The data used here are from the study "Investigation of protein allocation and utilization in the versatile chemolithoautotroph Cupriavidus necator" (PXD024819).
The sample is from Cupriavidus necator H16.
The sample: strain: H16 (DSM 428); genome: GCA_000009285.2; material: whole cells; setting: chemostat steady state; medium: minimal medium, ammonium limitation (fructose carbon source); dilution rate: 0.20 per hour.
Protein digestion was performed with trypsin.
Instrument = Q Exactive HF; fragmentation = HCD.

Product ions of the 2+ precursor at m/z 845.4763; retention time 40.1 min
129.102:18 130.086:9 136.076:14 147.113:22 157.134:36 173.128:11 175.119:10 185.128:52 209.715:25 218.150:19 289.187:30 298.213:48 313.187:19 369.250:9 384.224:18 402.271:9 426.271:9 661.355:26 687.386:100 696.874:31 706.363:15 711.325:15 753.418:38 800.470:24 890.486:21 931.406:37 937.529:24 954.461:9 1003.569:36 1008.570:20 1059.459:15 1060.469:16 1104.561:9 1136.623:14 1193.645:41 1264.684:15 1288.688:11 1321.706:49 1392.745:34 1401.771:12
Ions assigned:
y1-H2O+: 129.102
y1-NH3+: 130.086
y1+: 147.113
a2+: 157.134
b2+: 185.128
y2+: 218.150
y3+: 289.187
b3+: 298.213
int(IAGA): 313.187
b4+: 369.250
y4+: 402.271
b5+: 426.271
y15++: 661.355
y7+: 687.386
y16++: 696.874
b10+: 753.418
y8+: 800.470
b11+: 890.486
y9+: 937.529
b12+: 1003.569
y10+: 1008.570
y12+: 1136.623
y13+: 1193.645
y14+: 1264.684
b15+: 1288.688
y15+: 1321.706
y16+: 1392.745
b16+: 1401.771
ID: AIIAGAGGAAHLPGMIAAK [confident]
Modifications: none
Theoretical neutral mass: 1688.9396 Da
Bonds covered: 14 of 18
From protein: N5-carboxyaminoimidazole ribonucleotide mutase (purE, Q0KE52)
Residues: 64-82
Taxon: Cupriavidus necator
Observed mass: 1688.938 Da
Order not shown by the fragments: A1-I2, G8-A9, P13-M15